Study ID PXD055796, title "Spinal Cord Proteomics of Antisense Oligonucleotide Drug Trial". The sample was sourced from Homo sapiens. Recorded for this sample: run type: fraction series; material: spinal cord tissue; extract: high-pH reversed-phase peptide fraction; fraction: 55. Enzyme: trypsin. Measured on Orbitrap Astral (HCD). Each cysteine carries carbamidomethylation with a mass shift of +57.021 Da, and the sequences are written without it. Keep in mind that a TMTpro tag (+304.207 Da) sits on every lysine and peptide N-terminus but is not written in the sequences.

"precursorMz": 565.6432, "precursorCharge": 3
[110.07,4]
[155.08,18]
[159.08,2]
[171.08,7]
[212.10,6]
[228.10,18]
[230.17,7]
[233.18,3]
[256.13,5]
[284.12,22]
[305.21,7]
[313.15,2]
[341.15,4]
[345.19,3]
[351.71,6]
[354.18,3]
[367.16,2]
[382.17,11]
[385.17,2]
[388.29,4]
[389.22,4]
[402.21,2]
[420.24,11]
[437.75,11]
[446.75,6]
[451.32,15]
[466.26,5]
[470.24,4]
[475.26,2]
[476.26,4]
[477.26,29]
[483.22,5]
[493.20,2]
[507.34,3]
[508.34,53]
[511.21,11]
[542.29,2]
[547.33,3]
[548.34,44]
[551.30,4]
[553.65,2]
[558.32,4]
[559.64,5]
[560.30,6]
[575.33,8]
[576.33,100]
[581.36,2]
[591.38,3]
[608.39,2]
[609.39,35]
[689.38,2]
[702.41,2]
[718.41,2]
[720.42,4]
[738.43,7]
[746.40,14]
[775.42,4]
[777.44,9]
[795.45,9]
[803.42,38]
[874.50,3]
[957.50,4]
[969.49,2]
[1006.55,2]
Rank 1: DGVP[Oxidation]GGPGETGK
Conf.: probable
PTMs: oxidation on P4
Formula: C60[13C]14H121N15[15N]4O25
Calculated monoisotopic mass: 1693.9132 Da
Bond coverage: 11 of 11
Protein match: Collagen alpha-3(VI) chain (COL6A3, P12111)
Order not shown by the fragments: none
Fragment ions: 576.33 b3 | 508.34 y2 | 548.34 a3 | 803.42 b6 | 609.39 y3 | 477.26 b2 | 284.12 internal PGE | 155.08 internal GP | 228.10 internal P[Oxidation]GG | 451.32 y1 | 746.40 b5 | 437.75 y6-H2O^2 | 382.17 internal P[Oxidation]GGPG | 511.21 internal P[Oxidation]GGPGE | 420.24 b1 | 777.44 y5-H2O | 795.45 y5 | 305.21 cleaved tag | 738.43 y4 | 171.08 internal P[Oxidation]G | 446.75 y6^2 | 560.30 y9^2 | 212.10 internal GGP | 466.26 y7-H2O^2 | 559.64 precursor-H2O^3 | 720.42 y4-H2O | 558.32 b3-H2O | 389.22 y5-H2O^2 | 775.42 a6 | 551.30 y9-H2O^2 | 341.15 internal GPGE | 957.50 b8 | 591.38 y3-H2O | 874.50 y6-H2O | 689.38 b4 | 718.41 a5 | 159.08 internal TG | 475.26 y7^2 | 385.17 internal PGET | 1006.55 y8